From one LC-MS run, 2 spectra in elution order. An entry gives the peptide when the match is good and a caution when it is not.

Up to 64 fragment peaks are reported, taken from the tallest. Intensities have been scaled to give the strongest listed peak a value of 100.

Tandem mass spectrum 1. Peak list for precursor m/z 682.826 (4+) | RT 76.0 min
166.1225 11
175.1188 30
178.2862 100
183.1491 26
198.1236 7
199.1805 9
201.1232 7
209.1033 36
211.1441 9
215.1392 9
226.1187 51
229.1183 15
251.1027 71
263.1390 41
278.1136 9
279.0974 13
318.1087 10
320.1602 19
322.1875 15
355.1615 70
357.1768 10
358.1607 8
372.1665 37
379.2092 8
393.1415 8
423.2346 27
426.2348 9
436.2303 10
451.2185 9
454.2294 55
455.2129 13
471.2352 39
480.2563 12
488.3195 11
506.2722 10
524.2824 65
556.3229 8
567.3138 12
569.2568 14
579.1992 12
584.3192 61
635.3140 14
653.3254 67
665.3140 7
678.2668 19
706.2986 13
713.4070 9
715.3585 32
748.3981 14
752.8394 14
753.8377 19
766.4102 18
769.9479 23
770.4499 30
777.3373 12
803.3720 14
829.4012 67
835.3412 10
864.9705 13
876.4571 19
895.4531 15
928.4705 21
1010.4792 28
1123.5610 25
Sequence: not identified
Precursor neutral mass: 2727.275 Da

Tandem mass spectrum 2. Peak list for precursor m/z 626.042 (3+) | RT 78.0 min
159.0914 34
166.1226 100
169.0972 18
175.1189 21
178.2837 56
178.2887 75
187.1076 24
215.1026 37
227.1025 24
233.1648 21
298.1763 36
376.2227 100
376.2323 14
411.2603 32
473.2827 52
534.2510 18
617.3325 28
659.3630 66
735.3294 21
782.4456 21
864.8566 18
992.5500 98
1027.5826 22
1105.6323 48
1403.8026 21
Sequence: no reliable match
Precursor neutral mass: 1875.104 Da

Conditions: Taxon: Escherichia coli. Sample conditions: run type: fraction series; strain: K12; material: affinity pull-down eluate from cell lysate; genotype: SPA-tagged yacL; treatment: anti-FLAG pull-down, bait YacL; extract: sulfo-SDA crosslinked tryptic peptides, peptide size exclusion fraction; fraction: SEC fraction 07. Digest: trypsin. Spectra from Orbitrap Fusion Lumos.